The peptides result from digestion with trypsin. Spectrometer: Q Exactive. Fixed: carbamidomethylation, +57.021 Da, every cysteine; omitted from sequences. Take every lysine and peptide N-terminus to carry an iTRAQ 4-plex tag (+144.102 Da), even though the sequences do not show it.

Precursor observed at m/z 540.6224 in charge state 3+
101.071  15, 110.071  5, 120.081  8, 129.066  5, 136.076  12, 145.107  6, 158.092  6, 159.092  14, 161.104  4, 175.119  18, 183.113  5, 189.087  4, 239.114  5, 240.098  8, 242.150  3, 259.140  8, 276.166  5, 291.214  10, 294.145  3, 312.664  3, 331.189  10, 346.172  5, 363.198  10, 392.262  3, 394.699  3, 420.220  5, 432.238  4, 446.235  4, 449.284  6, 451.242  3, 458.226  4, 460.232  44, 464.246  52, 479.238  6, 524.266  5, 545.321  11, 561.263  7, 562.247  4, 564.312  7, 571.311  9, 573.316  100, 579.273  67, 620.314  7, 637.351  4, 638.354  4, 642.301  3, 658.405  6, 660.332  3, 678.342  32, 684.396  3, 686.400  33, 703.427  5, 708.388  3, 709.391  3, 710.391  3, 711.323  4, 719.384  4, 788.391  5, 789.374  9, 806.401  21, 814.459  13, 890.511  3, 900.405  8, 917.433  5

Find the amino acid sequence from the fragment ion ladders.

With a charge of 3+, the precursor at m/z 540.6224 amounts to 1618.845 Da as a neutral molecule.

y series from the C-terminal end, starting value H2O + H+ (19.018):
y1 175.119: +156.101 = R
y2 276.166: +101.047 = T
y3 363.198: +87.032 = S
y4 464.246: +101.048 = T
y5 579.273: +115.027 = D
y6 678.342: +99.069 = V
y7 806.401: +128.059 = Q
From the last y ion to the intact peptide (MH+): 813.45 = an open gap

The b ladder begins at 1.007 (a proton) and is read from the N-terminus:
b1 331.189: +330.182 = W with the terminal +144.10
b2 460.232: +129.043 = E
b3 573.316: +113.084 = L/I
b4 686.400: +113.084 = L/I
b5 814.459: +128.059 = Q

The spectrum is assigned to WELLQQVDTSTR, calculated mass 1618.844 Da. The masses do not tell L from I, so that choice is not read from the ladders.

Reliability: 0.99
Peak labels: immonium Q (101.071) | y1-NH3+ (158.092) | immonium W (159.092) | y1+ (175.119) | internal TS (189.087) | internal LQ (242.150) | y2-NH3+ (259.140) | y2+ (276.166) | b1+ (331.189) | y3-NH3+ (346.172) | y3+ (363.198) | y7-H2O++ (394.699) | a2+ (432.238) | y4-H2O+ (446.235) | b2+ (460.232) | y4+ (464.246) | a3+ (545.321) | y5-H2O+ (561.263) | y5-NH3+ (562.247) | b3+ (573.316) | y5+ (579.273) | a4+ (658.405) | y6-H2O+ (660.332) | y6+ (678.342) | b4+ (686.400) | y7-H2O+ (788.391) | y7-NH3+ (789.374) | y7+ (806.401) | b5+ (814.459) | y8-NH3+ (917.433)